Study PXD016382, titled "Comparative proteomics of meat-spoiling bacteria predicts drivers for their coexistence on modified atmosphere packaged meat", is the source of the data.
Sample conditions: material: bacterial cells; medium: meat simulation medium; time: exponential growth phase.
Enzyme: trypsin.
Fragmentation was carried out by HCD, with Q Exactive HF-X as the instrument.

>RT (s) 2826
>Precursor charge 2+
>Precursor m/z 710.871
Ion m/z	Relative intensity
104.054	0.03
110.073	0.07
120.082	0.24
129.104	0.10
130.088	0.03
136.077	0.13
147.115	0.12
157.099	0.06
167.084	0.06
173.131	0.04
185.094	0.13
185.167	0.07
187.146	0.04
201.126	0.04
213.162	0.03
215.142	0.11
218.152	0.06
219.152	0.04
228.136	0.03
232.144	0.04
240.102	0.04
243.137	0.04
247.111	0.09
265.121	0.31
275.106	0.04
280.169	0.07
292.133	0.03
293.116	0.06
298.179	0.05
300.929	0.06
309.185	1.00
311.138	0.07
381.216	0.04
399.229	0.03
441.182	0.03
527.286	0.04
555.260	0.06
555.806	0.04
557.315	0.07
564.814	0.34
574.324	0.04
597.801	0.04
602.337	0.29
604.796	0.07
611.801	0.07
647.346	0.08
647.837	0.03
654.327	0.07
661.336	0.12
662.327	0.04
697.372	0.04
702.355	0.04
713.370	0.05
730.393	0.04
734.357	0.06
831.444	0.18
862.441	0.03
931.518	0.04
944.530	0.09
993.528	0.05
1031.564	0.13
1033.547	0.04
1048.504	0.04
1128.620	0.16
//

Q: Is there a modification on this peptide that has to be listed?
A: None.

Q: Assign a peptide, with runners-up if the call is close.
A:
#1 EYPSLTQPTWAK [99%]

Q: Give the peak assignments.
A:
y1-H2O 129.10
y1-NH3 130.09
immonium Y 136.08
y1 147.12
y2-NH3 201.13
y2 218.15
a2 265.12
b2-H2O 275.11
int PSL-H2O 280.17
b2 293.12
int PSL 298.18
int PSLT 399.23
int PSLTQ 527.29
y10-H2O^2+ 555.81
y10^2+ 564.81
y5 602.34
parent-NH3^2+ 702.36
y6-NH3 713.37
y6 730.39
y7 831.44
y8 944.53
y9 1031.56
y10 1128.62

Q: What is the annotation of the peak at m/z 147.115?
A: m/z 147.115 is due to y1, that is, the last residue (K), charge 1+.

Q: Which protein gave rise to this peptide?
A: Bifunctional metallophosphatase/5'-nucleotidase (KIJ07_06385, A0ABS7V4M3, Leuconostoc gelidum), residues 107 to 118 (other genes whose proteins hold it: 1).

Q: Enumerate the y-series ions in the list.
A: y1, y2, y5, y6, y7, y8, y9 and y10.